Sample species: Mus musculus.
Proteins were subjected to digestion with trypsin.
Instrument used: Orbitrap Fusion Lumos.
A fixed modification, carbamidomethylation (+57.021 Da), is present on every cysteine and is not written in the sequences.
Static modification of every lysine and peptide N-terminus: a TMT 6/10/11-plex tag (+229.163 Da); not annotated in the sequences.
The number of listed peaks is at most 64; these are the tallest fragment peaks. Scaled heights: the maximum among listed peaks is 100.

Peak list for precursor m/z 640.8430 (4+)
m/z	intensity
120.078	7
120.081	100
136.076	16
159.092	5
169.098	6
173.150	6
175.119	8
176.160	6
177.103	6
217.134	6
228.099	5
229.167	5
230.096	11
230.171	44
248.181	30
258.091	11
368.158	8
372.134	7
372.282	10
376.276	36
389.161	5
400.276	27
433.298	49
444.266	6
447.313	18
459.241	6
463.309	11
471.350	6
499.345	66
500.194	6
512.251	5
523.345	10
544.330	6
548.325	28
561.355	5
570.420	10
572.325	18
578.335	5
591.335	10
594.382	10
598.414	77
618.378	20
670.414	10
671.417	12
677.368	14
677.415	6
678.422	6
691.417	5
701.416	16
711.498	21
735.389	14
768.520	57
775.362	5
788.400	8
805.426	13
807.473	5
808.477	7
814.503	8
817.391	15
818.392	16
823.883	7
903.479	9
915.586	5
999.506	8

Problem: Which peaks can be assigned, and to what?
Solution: 376.276 [y1], 433.298 [y2], 548.325 [y3], 677.368 [y4], 805.426 [y5], 999.506 [y7], 400.276 [b2], 499.345 [b3], 598.414 [b4], 711.498 [b5], 768.520 [b6], 915.586 [b7], 788.400 [y5-17], 372.282 [a2], 471.350 [a3], 570.420 [a4], 230.096 [internal-PC-28], 258.091 [internal-PC], 372.134 [internal-PCN], 500.194 [internal-PCNQ], 120.081 [F immonium], 230.171 [intact tag]

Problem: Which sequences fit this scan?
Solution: GLVVLGFPCNQFGHQEN[Deamidated]GK [99%]